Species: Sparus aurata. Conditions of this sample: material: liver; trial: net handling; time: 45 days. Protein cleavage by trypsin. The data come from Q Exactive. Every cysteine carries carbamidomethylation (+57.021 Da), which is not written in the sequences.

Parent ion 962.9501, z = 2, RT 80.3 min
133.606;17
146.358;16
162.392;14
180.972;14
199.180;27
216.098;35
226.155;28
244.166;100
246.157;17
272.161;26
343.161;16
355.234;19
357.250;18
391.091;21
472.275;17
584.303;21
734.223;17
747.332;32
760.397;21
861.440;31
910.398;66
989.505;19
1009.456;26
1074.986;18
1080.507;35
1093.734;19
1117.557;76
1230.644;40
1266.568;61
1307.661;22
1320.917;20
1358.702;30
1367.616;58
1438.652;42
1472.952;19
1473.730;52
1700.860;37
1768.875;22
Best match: SAISQATGEAVYCDDIPK (confidence 99%)
Mods: only the fixed ones; Theoretical neutral mass: 1923.8884 Da; Error: -1.4 ppm; Intensity explained: 46%; Backbone bonds with an ion: 10 of 17; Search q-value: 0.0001; Organism: Sparus aurata
Interpreted peaks: SQ internal = 216.098; y2-H2O = 226.155; y2 = 244.166; b3 = 272.161; y3 = 357.250; CDD internal = 391.091; y4 = 472.275; y6 = 747.332; y7 = 910.398; y9 = 1080.507; y11 = 1266.568; y12 = 1367.616; y13 = 1438.652